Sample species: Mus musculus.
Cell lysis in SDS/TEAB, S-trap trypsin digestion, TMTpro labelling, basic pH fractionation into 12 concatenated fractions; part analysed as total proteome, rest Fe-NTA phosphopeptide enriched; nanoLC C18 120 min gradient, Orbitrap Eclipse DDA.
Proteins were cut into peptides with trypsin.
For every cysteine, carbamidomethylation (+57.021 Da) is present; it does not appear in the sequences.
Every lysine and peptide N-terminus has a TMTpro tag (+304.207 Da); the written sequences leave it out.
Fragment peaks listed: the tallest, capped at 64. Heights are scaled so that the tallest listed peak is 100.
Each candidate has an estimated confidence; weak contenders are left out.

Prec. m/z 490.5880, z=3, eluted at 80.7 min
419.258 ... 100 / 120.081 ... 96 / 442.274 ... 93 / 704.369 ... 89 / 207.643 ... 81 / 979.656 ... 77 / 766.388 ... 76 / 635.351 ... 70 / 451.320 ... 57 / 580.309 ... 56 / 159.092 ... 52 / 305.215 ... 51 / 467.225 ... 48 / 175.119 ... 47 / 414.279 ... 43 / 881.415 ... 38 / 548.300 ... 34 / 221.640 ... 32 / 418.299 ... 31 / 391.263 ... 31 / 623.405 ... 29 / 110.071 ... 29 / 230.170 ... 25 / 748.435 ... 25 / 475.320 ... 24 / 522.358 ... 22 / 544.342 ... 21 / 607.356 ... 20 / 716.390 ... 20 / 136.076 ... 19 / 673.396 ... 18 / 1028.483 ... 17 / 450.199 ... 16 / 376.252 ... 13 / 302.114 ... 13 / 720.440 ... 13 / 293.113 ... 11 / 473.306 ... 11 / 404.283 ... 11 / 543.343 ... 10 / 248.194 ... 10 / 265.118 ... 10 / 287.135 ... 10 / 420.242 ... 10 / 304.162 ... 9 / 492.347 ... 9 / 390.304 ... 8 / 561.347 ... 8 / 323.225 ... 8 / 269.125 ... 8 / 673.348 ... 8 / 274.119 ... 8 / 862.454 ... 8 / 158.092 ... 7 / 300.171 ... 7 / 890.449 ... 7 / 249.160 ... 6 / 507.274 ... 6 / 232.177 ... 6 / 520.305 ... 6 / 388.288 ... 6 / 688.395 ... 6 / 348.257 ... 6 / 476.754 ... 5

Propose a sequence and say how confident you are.
HFDWLYER (very strong, 99%)

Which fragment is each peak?
imm(H): 110.071
imm(F): 120.081
imm(Y): 136.076
y1-NH3: 158.092
imm(W): 159.092
y1: 175.119
b1(2+): 221.640
int YE-CO: 265.118
int DW-CO: 274.119
y2-NH3: 287.135
int YE: 293.113
int WL: 300.171
int DW: 302.114
y2: 304.162
tag ion: 305.215
a1: 414.279
b1: 442.274
y3-NH3: 450.199
y3: 467.225
a2: 561.347
y4: 580.309
b3: 704.369
y5: 766.388
a4: 862.454
y6: 881.415
b4: 890.449
y7: 1028.483

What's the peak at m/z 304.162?
The peak at m/z 304.162 is assigned to y2, which represents the last 2 residues (ER), charge 1+.

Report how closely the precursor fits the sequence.
The error is -0.1 ppm relative to the theoretical m/z of 490.5881.

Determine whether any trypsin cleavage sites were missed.
There are none.

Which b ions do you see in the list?
b1, b3 and b4.